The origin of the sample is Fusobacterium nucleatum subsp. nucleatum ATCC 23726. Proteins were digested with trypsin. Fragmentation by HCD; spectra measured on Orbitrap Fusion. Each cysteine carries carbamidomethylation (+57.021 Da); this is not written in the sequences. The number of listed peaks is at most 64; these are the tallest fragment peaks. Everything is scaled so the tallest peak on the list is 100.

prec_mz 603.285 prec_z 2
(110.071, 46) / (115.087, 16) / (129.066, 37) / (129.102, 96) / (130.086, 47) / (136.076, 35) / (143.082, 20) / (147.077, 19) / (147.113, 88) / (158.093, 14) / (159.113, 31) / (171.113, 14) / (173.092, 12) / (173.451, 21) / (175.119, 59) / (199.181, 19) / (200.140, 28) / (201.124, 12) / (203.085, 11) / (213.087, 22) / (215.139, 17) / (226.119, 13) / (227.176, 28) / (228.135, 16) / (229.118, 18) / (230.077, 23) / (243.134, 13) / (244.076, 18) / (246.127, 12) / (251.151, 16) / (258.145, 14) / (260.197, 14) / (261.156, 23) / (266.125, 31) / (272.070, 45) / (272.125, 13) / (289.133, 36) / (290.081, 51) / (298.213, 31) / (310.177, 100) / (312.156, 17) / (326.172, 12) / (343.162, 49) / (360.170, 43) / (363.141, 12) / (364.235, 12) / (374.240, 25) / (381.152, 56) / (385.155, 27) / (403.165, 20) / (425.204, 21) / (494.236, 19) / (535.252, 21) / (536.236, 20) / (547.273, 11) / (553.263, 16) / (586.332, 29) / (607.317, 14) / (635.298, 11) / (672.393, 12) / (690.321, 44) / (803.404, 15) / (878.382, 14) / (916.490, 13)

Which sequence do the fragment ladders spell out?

Neutral precursor mass: 1204.555 Da, from m/z 603.285 at charge 2+.

y ladder as read from the C-terminus, with water plus a proton (19.018) as the base:
y1 147.113: +128.095 = K
y2 310.177: +163.064 = Y
y3 425.204: +115.027 = perhaps D
y4 553.263: +128.059 = Q
y5 690.321: +137.058 = H
y6 803.404: +113.083 = L/I
y7 916.490: +113.086 = L/I
From the last y ion to the whole peptide (MH+): 289.07 = a gap, perhaps C(+57.02) + E

The b ladder begins at 1.007 (a proton) and is read from the N-terminus:
b2 290.081: +289.074 = a gap, perhaps C(+57.02) + E
b3 403.165: +113.084 = L/I

That gives <289.074>LLHQ<115.027>YK; these steps do not settle the rest. Each L may be isoleucine.

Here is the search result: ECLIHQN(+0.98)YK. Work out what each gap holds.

289.074: EC(+57.02), 289.073 by calculation
115.027: N(+0.98), 115.027 by calculation
Peptide mass: 1204.555 Da (calculated).

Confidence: 0.99
Marked peaks: 147.113 y1, 310.177 y2, 425.204 y3, 553.263 y4, 690.321 y5, 803.404 y6, 916.490 y7, 290.081 b2, 403.165 b3, 129.102 y1-H2O, 130.086 y1-NH3, 535.252 y4-H2O, 536.236 y4-NH3, 272.070 b2-H2O, 385.155 b3-H2O, 635.298 b5-H2O, 878.382 b7-H2O, 364.235 internal LIH, 381.152 internal HQN(+0.98), 494.236 internal IHQN(+0.98), 110.071 H immonium, 136.076 Y immonium